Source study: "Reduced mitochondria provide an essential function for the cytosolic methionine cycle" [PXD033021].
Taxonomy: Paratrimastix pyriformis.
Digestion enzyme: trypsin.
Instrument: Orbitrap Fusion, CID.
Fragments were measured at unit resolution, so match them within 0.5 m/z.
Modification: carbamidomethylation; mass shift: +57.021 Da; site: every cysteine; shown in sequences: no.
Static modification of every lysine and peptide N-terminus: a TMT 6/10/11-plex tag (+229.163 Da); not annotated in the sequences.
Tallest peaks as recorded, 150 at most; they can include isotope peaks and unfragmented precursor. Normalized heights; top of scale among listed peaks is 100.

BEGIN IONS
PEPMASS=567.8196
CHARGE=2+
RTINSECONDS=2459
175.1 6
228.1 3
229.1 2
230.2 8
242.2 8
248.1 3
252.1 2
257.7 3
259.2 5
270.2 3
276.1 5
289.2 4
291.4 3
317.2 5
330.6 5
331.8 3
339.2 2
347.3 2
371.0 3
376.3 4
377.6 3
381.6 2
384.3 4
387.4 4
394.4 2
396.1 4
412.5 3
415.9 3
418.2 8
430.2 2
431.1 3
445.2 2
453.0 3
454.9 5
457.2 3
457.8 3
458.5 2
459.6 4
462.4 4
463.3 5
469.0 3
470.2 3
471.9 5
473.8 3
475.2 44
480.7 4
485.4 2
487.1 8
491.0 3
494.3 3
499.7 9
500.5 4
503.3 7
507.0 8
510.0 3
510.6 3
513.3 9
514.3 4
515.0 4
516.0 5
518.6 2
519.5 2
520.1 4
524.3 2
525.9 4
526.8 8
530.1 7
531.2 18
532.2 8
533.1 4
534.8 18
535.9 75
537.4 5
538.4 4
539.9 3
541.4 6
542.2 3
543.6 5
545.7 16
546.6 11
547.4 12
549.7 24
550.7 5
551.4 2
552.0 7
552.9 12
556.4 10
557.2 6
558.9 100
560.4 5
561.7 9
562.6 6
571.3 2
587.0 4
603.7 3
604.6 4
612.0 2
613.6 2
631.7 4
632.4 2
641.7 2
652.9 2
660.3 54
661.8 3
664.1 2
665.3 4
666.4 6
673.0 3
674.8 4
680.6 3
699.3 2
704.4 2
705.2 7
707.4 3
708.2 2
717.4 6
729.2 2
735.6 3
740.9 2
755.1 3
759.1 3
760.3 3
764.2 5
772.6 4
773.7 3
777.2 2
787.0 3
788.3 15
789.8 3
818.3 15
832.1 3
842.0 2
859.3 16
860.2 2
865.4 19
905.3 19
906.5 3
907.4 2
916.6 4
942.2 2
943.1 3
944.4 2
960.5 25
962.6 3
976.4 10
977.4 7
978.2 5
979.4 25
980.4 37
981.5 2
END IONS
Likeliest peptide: STIEQATR
How sure: 0.99
Calculated mass: 1133.6243 Da
Precursor error: +0.3 ppm
Cleavages seen: 7 of 7
Source protein: RRM domain-containing protein (PAPYR_10497, A0ABQ8U5T6)
Protein positions: 29-36
Taxon: Paratrimastix pyriformis
Termini: one end was not made by the enzyme
Annotated peaks:
276.1: y2
418.2: b2
475.2: y4
503.3: a3
513.3: b3-H2O
514.3: b3-H2O 13C
531.2: b3
532.2: b3 13C
558.9: p-H2O^2
660.3: b4
699.3: y6-H2O
788.3: b5
818.3: y7
859.3: b6
860.2: b6 13C
960.5: b7